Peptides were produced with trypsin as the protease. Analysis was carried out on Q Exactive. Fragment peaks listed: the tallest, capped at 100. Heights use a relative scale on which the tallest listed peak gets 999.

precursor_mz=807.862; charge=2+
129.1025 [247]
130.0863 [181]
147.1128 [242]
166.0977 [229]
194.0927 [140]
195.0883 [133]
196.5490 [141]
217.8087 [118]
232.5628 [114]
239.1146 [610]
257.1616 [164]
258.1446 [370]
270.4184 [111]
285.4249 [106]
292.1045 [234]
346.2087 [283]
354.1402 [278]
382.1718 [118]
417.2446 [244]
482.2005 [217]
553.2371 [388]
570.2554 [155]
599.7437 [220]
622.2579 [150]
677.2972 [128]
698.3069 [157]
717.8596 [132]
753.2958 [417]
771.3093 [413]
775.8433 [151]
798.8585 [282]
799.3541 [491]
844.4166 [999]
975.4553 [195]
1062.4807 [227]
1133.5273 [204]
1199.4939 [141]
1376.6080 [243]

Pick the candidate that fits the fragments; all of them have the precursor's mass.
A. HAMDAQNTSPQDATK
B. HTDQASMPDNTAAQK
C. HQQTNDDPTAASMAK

Candidate B: HTDQASMPDNTAAQK.

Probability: 0.99
Fragment matches: y1 = 147.11, y3 = 346.21, y4 = 417.24, y8 = 844.42, y9 = 975.46, y10 = 1062.48, y11 = 1133.53, y13 = 1376.61, b2 = 239.11, b3 = 354.14, b4 = 482.20, b5 = 553.24, b7 = 771.31, b11^2 = 599.74, y1-H2O = 129.10, y1-NH3 = 130.09, y2-H2O = 257.16, y2-NH3 = 258.14, b6-H2O = 622.26, b7-H2O = 753.30, parent-H2O^2 = 798.86, parent-NH3^2 = 799.35, internal PDNTAA = 570.26